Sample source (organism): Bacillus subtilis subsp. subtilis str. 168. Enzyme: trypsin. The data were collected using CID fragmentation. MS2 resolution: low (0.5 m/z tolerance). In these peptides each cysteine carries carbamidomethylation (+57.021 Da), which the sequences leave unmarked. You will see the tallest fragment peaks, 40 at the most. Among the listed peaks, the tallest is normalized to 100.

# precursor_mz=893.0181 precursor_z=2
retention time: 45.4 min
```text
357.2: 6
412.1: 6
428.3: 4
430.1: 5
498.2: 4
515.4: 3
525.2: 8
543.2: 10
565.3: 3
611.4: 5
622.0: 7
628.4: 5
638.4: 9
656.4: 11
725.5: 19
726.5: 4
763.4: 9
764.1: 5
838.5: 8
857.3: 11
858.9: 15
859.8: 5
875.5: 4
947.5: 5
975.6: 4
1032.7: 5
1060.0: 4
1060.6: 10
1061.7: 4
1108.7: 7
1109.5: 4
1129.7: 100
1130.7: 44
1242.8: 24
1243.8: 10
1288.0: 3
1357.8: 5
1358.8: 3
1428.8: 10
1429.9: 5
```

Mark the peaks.
357.2 -> y3; 428.3 -> y4; 725.5 -> y7; 838.5 -> y8; 975.6 -> y9; 1129.7 -> y11; 565.3 -> y11++; 1242.8 -> y12; 622.0 -> y12++; 543.2 -> b6; 656.4 -> b7; 947.5 -> b10; 1060.6 -> b11; 1357.8 -> b14; 1428.8 -> b15; 611.4 -> y6-NH3; 412.1 -> b5-H2O; 525.2 -> b6-H2O; 638.4 -> b7-H2O; 515.4 -> a6; 763.4 -> y15++ or b16++; 726.5 -> y7 iso1; 1061.7 -> b11 iso1; 1130.7 -> y11 iso1; 1243.8 -> y12 iso1; 1358.8 -> b14 iso1; 1429.9 -> b15 iso1

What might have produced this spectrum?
{"SGDLGILPGHIPTVAPLK": "99%"}

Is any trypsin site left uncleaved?
Zero.

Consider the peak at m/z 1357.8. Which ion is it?
m/z: 1357.8 | Ion: b14 | Description: the first 14 residues (SGDLGILPGHIPTV), charge 1+

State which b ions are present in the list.
b6, b7, b10, b11, b14 and b15.

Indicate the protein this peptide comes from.
ATP synthase epsilon chain (atpC, P37812), residues 29 to 46.